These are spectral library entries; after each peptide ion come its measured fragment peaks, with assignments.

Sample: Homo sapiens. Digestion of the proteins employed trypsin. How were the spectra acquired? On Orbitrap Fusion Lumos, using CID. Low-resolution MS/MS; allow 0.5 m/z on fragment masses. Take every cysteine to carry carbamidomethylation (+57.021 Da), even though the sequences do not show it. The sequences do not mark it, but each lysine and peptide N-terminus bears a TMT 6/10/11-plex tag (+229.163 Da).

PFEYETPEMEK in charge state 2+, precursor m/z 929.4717
376.28 27 <y1>
377.28 8 <y1 iso1>
446.33 13 <a2>
447.32 4
474.30 17 <b2>
475.28 7 <b2 iso1>
505.33 13 <y2>
506.29 5 <y2 iso1>
575.37 14 <a3>
576.36 9
603.37 63 <b3>
604.32 37
636.36 34 <y3>
637.36 19
689.32 3
738.45 6 <a4>
739.43 7
765.43 6 <y4>
766.42 30 <b4>
767.41 24
778.43 4
815.46 3
826.46 3
842.35 3
851.09 17
852.31 10
852.99 8
862.49 100 <y5>
863.47 82
864.46 7
867.44 9 <a5>
868.46 10
895.48 59 <b5>
896.50 69
898.02 15
898.92 4
905.44 4
906.16 5
907.02 10
907.98 50
908.89 5
911.95 4
919.57 6
920.98 37
945.61 3 <y6-H2O>
952.45 9
953.44 12
963.54 43 <y6>
964.59 47
967.58 4
968.59 8 <a6>
969.56 10
978.51 7 <b6-H2O>
979.51 8
996.54 48 <b6>
997.52 70
998.59 4
1014.97 3
1023.89 4
1032.62 4
1074.54 5 <y7-H2O>
1075.56 8 <b7-H2O or y7-NH3>
1082.50 4
1092.55 23 <y7>
1093.57 35 <b7>
1222.62 16 <b8>
1223.61 30
1224.65 3
1238.64 3 <y8-NH3>
1255.66 42 <y8>
1256.61 72
1257.60 6
1353.62 6 <b9>
1354.64 15
1367.64 8 <y9-NH3>
1384.68 8 <y9>
1385.62 23
1455.60 4
1482.70 12 <b10>
1483.68 44
1484.63 4
1500.62 5
1501.64 11
1532.69 15
1611.75 4
1628.76 5
1629.74 55
1630.68 5
1682.84 5
1683.73 11
1684.76 7
1685.77 4
1686.80 12
1700.06 3
1700.80 61
1701.82 66
1702.84 24
1703.77 49
1704.74 48
1705.76 3
Posterior probability: 99%

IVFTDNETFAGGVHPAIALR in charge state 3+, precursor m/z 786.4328
376.27 15
495.85 14 <y10++>
502.89 10
505.18 15
524.98 10
531.24 11 <y11++>
543.55 11
554.23 10
557.32 15
566.42 14
571.32 13 <b3-H2O>
575.26 16
586.29 12
589.29 22 <b3>
604.44 12
619.23 11
622.07 10
639.69 17
640.40 93 <y6>
641.46 10 <y6 iso1>
654.44 11
655.35 15 <y13++>
673.33 40
677.34 28
684.19 13
685.47 13
689.95 13
704.37 13
707.82 10
709.93 11
713.67 14
715.49 12
719.95 12 <y14++>
725.42 13
729.56 18
733.87 14
734.97 11
736.88 18
740.53 12
741.69 25
742.60 13
747.14 11
748.06 15
750.48 14
751.53 13
753.10 11
754.41 100
758.49 28
759.66 14
760.71 17
762.33 25
763.23 13
764.19 10
765.17 48
766.28 16
768.40 95
769.30 14
770.09 18
771.17 23
772.16 20
773.16 22
773.98 15
775.03 34
775.79 13
777.44 88 <y7>
778.40 15 <y7 iso1>
805.47 19 <b5>
808.05 12
820.40 12
833.38 11
834.81 10
837.09 10
850.47 11
859.42 55 <b14++>
874.32 10
876.48 12 <y8>
906.47 31
919.43 14 <b6>
931.05 38
933.32 26
934.24 10
968.61 10
971.13 13
990.55 63 <y10>
991.51 23 <y10 iso1>
1000.01 25 <b17++>
1001.48 32
1007.94 19 <y19++>
1009.28 15
1013.48 11
1015.61 22
1048.49 20 <b7>
1061.53 34 <y11>
1062.60 10 <y11 iso1>
1092.11 23 <b19++>
1100.59 12
1131.62 17
1149.60 16 <b8>
1208.49 15
1580.60 21
Posterior probability: 99%